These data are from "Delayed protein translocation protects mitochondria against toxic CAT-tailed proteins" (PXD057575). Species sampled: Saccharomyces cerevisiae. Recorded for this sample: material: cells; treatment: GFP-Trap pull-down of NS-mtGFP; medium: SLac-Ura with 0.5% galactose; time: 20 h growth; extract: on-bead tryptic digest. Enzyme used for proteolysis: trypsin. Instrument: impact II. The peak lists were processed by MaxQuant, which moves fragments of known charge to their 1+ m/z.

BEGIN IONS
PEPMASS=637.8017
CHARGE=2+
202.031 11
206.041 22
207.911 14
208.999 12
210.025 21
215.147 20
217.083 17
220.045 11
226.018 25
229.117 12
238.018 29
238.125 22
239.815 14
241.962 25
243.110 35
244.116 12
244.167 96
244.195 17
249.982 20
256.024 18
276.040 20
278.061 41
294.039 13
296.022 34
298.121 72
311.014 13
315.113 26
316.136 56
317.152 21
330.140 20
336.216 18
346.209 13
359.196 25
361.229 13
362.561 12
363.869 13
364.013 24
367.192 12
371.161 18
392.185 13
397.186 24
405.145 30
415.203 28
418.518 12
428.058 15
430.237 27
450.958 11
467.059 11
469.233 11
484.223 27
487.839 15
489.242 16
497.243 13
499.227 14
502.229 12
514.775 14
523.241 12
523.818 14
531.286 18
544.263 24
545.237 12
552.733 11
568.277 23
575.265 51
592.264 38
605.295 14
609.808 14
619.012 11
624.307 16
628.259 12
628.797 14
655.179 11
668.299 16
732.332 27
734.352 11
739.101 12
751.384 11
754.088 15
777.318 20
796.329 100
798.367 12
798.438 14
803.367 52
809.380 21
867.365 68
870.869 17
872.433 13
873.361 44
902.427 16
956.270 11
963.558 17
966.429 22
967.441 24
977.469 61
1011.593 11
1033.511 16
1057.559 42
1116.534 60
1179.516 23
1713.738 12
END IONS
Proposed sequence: GTPM(+15.99)AEELADPK 90%
Formula: C53H87N13O21S | Precursor error: +2.2 ppm | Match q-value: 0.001
Fragment matches: 244.17 [y2 +PK] | 359.20 [y3 +D] | 430.24 [y4 +A] | 872.43 [y8] | 1116.53 [y10 +PM(+15.99)] | 238.13 [b3-H2O] | 668.30 [b7-CH4SO] | 967.44 [b10-CH4SO] | 628.80 [precursor-H2O²⁺]